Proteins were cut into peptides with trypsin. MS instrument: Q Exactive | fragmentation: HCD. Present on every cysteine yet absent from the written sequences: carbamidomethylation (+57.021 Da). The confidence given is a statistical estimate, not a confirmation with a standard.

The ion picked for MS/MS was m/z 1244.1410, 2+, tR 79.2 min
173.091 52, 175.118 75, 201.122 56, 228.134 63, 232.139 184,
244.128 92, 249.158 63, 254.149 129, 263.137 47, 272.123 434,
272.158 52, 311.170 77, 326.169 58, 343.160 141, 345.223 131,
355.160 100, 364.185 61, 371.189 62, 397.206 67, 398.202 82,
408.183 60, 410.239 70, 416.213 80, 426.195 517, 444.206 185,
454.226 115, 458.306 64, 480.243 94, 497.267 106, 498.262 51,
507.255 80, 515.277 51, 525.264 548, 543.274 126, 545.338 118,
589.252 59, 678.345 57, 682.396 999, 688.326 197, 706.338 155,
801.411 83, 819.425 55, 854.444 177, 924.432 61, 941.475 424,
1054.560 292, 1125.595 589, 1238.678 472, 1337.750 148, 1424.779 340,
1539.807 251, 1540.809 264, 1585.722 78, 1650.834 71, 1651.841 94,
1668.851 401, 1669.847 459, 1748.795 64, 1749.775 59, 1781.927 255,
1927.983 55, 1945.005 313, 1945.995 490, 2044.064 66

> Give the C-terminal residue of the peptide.
Arginine, written R.

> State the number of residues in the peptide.
It contains 24 residues.

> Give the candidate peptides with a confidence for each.
DGVATVYIEDSVIALSGDHSIIGR - 99%

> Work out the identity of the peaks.
AT internal = 173.09; y1 = 175.12; TV internal = 201.12; GVA internal = 228.13; y2 = 232.14; a3 = 244.13; VAT-H2O internal = 254.15; VY internal = 263.14; b3 = 272.12; VAT internal = 272.16; b4 = 343.16; y3 = 345.22; TVY internal = 364.19; a5 = 416.21; b5-H2O = 426.20; b5 = 444.21; y4 = 458.31; a6 = 515.28; b6-H2O = 525.26; b6 = 543.27; y5 = 545.34; a7 = 678.35; y6 = 682.40; b7-H2O = 688.33; b7 = 706.34; b8-H2O = 801.41; b8 = 819.43; y8 = 854.44; y9 = 941.48; y10 = 1054.56; y11 = 1125.60; y12 = 1238.68; y13 = 1337.75; y14 = 1424.78; y15 = 1539.81; y15 M+1 = 1540.81; y16-H2O = 1650.83; y16-H2O M+1 = 1651.84; y16 = 1668.85; y16 M+1 = 1669.85; y17 = 1781.93; y18-NH3 = 1927.98; y18 = 1945.01; y18 M+1 = 1946.00; y19 = 2044.06

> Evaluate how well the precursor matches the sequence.
Theory gives m/z 1244.1399; the error is then +0.9 ppm.